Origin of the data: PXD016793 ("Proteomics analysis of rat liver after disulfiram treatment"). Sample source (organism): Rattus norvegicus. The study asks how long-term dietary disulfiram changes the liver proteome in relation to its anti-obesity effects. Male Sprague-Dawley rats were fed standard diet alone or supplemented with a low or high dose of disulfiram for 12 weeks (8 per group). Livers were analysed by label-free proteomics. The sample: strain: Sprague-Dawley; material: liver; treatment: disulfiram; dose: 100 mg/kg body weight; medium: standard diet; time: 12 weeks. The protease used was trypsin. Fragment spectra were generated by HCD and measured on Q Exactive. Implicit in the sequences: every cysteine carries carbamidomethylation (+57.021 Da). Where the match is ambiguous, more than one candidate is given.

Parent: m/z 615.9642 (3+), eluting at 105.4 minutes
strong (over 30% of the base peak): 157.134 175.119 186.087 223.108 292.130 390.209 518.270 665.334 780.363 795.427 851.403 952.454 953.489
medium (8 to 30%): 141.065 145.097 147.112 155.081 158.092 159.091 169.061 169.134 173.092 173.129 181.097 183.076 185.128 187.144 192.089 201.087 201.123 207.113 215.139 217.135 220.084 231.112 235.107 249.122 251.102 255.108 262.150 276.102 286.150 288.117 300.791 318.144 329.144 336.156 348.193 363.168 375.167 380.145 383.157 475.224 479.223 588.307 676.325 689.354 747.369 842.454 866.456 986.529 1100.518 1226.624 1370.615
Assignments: 175.119 (y1 +R); 262.150 (y2 +S); 390.209 (y3 +Q); 518.270 (y4 +Q); 665.334 (y5 +F); 780.363 (y6 +D); 851.403 (y7 +A); 952.454 (y8 +T); 1370.615 (y12); 185.128 (b2 +AL); 348.193 (b3 +Y); 676.325 (b6 +QAE); 747.369 (b7 +A); 158.092 (y1-NH3); 157.134 (a2); 288.117 (internal-TAD); 329.144 (internal-QAE); 363.168 (internal-YQA)
Leading candidate: ALYQAEAFTADFQQSR (confident, 99%)
Precursor error: +0.8 ppm
Residues whose order the peaks leave open: A1-L2, A5-E6